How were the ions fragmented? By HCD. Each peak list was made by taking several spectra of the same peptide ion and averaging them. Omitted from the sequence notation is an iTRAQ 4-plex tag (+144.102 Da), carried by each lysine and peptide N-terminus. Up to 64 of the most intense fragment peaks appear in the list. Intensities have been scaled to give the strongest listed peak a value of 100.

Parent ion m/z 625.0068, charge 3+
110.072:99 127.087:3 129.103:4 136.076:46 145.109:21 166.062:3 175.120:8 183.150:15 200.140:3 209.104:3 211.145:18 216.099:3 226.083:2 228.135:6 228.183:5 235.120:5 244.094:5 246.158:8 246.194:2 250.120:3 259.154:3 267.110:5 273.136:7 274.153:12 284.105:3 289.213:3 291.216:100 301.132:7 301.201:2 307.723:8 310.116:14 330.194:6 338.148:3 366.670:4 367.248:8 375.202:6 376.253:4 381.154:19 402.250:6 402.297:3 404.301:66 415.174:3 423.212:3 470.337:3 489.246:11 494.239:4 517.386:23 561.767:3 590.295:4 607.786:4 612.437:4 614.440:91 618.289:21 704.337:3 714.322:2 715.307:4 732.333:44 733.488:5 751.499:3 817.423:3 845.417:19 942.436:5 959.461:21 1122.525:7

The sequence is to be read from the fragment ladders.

Precursor (3+) at m/z 625.0068: neutral mass 1871.999 Da.

With water plus a proton (19.018) as the starting point, the y ladder from the C-terminus reads:
y1 291.216: +272.198 = K(+144.10)
y2 404.301: +113.085 = L/I
y3 517.386: +113.085 = L/I
y4 614.440: +97.054 = P
y5 751.499: +137.059 = H
From the final y ion to the full peptide (MH+): 1121.51 = a stretch of undetermined residues

b ladder as read from the N-terminus, with a proton (1.007) as the base:
b1 274.153: +273.146 = E with the terminal +144.10
b2 375.202: +101.049 = T
b3 489.246: +114.044 = N
b4 618.289: +129.043 = E
b5 732.333: +114.044 = N
b6 845.417: +113.084 = L/I
b7 959.461: +114.044 = N
b8 1122.525: +163.064 = Y

Record: peptide ETNENINYHPLIK, matched; mass 1871.998 Da, calculated. Caveat: nothing in these steps tells L from I.

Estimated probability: 99%
Labelled peaks: 110.07 = H immonium | 136.08 = Y immonium | 145.11 = tag ion | 183.15 = internal-PL-CO | 200.14 = internal-NI-CO | 211.15 = internal-PL | 216.10 = internal-TN | 226.08 = internal-NE-H2O | 228.14 = internal-NI | 235.12 = internal-HP | 244.09 = internal-NE | 246.16 = a1 | 273.14 = internal-YH-CO | 274.15 = b1 | 291.22 = y1 | 301.13 = internal-YH | 307.72 = y4++ | 375.20 = b2 | 376.25 = y5++ | 404.30 = y2 | 415.17 = internal-NYH | 489.25 = b3 | 517.39 = y3 | 590.30 = a4 | 614.44 = y4 | 618.29 = b4 | 704.34 = a5 | 714.32 = b5-H2O | 715.31 = b5-NH3 | 732.33 = b5 | 751.50 = y5 | 817.42 = a6 | 845.42 = b6 | 942.44 = b7-NH3 | 959.46 = b7 | 1122.53 = b8